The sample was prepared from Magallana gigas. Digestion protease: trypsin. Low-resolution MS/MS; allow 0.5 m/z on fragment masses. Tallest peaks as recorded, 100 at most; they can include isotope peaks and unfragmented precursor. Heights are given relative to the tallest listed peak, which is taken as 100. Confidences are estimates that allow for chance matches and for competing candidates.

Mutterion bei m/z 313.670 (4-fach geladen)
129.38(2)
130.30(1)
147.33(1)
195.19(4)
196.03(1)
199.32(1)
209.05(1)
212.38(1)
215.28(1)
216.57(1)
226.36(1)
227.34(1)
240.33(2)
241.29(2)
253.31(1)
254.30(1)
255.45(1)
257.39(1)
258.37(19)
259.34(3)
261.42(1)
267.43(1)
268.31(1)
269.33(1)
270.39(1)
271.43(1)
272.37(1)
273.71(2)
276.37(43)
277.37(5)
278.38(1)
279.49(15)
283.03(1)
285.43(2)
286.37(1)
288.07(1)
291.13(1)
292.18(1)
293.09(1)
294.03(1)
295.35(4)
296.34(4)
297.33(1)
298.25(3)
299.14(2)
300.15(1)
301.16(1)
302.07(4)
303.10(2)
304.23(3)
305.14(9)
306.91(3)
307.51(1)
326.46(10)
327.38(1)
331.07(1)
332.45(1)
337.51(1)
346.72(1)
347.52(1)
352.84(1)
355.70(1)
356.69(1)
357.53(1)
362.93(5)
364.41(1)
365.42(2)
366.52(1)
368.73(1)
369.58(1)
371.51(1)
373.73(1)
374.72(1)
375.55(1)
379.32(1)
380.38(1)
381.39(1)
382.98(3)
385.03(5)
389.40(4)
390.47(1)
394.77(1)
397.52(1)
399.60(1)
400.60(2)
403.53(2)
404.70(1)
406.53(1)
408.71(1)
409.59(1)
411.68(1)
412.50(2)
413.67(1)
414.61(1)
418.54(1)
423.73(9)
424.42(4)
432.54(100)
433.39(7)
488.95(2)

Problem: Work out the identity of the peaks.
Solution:
276.37  y2
432.54  b7^2
488.95  b8^2
326.46  b8^3

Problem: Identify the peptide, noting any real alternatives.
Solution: KYNDKDVLEK - high

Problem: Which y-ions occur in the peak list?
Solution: y2.

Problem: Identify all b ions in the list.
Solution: b7 and b8.

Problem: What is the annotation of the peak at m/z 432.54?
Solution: The signal at m/z 432.54 is annotated b7^2: the first 7 residues (KYNDKDV), charge 2+.